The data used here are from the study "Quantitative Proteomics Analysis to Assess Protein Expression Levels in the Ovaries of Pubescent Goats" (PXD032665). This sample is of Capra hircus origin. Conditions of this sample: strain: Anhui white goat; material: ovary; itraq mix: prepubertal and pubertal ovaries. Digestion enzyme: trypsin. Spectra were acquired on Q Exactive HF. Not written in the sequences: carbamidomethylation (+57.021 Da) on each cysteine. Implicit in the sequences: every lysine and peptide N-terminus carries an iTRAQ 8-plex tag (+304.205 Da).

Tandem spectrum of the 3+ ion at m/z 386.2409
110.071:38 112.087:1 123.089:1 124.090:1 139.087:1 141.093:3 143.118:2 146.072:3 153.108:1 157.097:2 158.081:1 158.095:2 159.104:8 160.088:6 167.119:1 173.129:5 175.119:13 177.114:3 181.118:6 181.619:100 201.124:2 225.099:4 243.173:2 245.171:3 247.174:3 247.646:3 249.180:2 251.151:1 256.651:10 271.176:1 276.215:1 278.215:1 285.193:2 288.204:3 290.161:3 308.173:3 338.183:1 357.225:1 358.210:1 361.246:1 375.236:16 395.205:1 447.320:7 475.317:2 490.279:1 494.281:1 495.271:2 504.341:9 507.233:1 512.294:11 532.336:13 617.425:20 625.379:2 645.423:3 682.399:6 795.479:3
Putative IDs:
  NLISHLR: 60%
Measured neutral mass: 1155.701 Da
Peak labels: 110.071 H immonium; 112.087 R-NH3 immonium; 158.095 y1-NH3+; 175.119 y1+; 247.646 y4-H2O++; 256.651 y4++; 271.176 y2-NH3+; 288.204 y2+; 338.183 int. ISH; 494.281 y4-H2O+; 495.271 y4-NH3+; 504.341 a2+; 512.294 y4+; 532.336 b2+; 617.425 a3+; 625.379 y5+; 645.423 b3+